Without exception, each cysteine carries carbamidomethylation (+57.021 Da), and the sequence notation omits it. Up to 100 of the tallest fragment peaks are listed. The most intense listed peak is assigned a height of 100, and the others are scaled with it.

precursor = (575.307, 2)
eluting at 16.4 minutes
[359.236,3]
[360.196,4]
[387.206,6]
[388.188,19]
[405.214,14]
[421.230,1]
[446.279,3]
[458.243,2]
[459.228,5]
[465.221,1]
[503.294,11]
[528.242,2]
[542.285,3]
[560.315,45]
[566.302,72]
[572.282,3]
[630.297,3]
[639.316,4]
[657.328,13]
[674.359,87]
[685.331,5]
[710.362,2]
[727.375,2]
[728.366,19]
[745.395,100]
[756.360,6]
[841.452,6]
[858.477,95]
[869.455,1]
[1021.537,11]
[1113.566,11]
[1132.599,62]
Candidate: QYLANGGSLAR
How sure: almost certain, 99%
Close rivals: none
Elemental formula: C49H80N16O16; Theoretical neutral mass: 1148.5938 Da; Intensity explained: 82%; Cleavages seen: 6 of 10; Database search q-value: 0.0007; From protein: glucan 1,4-alpha-glucosidase (P43SY_005952, A0AAD5Q595); Residues: 301-311; Observed mass: 1148.599 Da; Order not shown by the fragments: G7-R11
Identified fragments:
387.206 b(3)-H2O
388.188 b(3)-NH3
405.214 b(3)
421.230 y(9)-NH3 2+
458.243 b(4)-H2O
459.228 b(4)-NH3
503.294 y(5)
560.315 y(6)
566.302 precursor-H2O 2+
572.282 b(5)-H2O
657.328 y(7)-NH3
674.359 y(7)
728.366 y(8)-NH3
745.395 y(8)
841.452 y(9)-NH3
858.477 y(9)
1021.537 y(10)

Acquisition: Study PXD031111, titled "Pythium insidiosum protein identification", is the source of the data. Species: Pythium sp. PV So7. The study profiles the secreted/extracellular proteome (secretome) of the human and animal pathogenic oomycete Pythium insidiosum, strain Pi-S, a clinical isolate. Cell-free culture filtrates from cultures grown at ambient (25 °C) and body (37 °C) temperature were analysed in duplicate to find temperature-responsive secreted proteins. The sample: strain: Pi-S; material: cell-free culture filtrate; medium: Sabouraud dextrose broth; time: 7 days; treatment: 25 °C (ambient temperature). Enzyme used for proteolysis: trypsin. Instrument = Bruker Daltonics micrOTOF series.